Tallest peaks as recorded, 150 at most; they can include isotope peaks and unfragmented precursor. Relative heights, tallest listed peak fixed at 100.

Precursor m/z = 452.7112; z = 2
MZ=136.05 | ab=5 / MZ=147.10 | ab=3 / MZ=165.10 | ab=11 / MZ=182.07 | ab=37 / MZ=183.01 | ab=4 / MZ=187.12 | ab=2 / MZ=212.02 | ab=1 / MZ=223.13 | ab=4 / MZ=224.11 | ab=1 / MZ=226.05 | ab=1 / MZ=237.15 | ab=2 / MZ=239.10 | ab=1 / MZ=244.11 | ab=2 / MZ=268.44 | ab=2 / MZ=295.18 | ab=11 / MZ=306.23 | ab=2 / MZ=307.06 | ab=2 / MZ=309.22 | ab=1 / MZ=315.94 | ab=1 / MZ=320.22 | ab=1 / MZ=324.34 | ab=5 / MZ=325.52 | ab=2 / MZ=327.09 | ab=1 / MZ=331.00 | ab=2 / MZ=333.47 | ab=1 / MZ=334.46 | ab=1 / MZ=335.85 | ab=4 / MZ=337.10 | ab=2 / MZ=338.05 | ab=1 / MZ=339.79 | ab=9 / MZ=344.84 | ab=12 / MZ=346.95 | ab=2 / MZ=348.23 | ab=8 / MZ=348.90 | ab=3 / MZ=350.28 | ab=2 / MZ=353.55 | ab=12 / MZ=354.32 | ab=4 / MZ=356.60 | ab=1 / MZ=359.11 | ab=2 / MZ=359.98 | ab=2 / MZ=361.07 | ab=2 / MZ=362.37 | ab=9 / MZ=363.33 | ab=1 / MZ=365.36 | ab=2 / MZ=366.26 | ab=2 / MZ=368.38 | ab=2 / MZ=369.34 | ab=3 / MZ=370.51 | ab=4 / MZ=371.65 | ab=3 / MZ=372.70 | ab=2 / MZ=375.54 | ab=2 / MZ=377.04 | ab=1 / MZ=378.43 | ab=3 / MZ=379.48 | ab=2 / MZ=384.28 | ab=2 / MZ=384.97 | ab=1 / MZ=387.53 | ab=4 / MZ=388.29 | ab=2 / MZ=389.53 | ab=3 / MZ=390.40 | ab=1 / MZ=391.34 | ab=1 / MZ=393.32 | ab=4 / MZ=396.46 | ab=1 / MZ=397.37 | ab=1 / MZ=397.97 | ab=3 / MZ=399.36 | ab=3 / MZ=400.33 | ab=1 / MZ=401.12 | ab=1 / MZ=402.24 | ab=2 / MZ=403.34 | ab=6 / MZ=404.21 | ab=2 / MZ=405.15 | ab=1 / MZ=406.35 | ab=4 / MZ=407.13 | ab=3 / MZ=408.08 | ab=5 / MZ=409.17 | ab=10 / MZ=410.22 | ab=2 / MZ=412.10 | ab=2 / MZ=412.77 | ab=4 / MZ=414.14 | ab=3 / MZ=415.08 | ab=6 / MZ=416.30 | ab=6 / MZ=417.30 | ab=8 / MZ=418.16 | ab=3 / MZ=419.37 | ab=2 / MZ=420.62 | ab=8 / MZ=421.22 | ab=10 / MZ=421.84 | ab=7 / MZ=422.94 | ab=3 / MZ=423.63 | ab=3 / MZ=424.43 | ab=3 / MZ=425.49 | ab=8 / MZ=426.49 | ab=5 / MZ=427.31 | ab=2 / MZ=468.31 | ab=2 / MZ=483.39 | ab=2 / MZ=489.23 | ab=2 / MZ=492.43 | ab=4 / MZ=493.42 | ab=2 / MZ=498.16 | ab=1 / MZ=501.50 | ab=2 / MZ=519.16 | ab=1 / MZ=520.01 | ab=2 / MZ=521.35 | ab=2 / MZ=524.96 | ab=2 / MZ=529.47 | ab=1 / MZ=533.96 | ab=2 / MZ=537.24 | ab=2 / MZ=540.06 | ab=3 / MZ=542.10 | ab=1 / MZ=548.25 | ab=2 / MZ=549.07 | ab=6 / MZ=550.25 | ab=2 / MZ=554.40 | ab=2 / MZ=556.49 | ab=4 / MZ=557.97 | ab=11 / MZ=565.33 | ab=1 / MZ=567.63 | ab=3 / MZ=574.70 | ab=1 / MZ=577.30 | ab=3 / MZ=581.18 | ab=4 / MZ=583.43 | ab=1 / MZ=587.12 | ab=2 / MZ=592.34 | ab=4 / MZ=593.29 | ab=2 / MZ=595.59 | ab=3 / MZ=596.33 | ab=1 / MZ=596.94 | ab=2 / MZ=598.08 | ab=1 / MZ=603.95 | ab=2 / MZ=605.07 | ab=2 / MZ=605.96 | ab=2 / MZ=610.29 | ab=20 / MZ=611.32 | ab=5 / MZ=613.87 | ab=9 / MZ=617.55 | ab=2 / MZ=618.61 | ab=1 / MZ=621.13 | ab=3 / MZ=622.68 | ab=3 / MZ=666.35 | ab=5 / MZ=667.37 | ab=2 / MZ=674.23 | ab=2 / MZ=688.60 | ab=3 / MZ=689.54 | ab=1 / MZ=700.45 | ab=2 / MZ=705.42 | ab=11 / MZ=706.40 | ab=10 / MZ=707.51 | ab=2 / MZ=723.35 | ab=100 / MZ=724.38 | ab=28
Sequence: GEHTGQLY, almost certain, 99%
Mods: none; Precursor error: -0.9 ppm; Matched intensity: 36%; Cleavages seen: 2 of 7; Observed mass: 903.408 Da
Annotation: b7 = 723.35, y1 = 182.07, b7 isotope = 724.38, b6 = 610.29, b7-H2O = 705.42, y2 = 295.18, y1-NH3 = 165.10, b7(2+) = 362.37, b6 isotope = 611.32, imm(Y) = 136.05

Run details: The sample under study is from Homo sapiens. Sample conditions: material: plasma; extract: pull-down eluate, SDS-PAGE gel band, trypsin and chymotrypsin in-gel digest; fraction: gel spot 35. Protein cleavage by chymotrypsin. The peptide ions were fragmented by CID; the mass spectrometer was LTQ Orbitrap. Low-resolution MS/MS; allow 0.5 m/z on fragment masses.